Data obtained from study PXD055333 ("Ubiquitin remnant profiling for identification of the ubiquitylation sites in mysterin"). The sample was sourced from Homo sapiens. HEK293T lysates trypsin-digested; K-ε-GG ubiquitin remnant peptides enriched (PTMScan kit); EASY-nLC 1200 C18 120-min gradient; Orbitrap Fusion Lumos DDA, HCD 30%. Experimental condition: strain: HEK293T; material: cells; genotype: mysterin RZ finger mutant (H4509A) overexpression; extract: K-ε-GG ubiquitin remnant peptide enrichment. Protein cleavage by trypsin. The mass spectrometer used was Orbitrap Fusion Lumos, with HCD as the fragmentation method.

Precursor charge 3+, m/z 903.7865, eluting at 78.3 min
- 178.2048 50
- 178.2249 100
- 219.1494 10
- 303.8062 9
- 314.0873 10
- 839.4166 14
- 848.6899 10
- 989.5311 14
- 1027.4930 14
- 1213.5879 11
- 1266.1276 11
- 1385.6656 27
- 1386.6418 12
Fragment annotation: 839.4166 is y6; 1027.4930 is y8 +ST; 1385.6656 is y11 +PNF; 219.1494 is a2
Leading candidate: FVELVHQQK[+114.0429]TPNFSTLLC[+57.0215]YDR 60%
Neutral mass: 2708.338 Da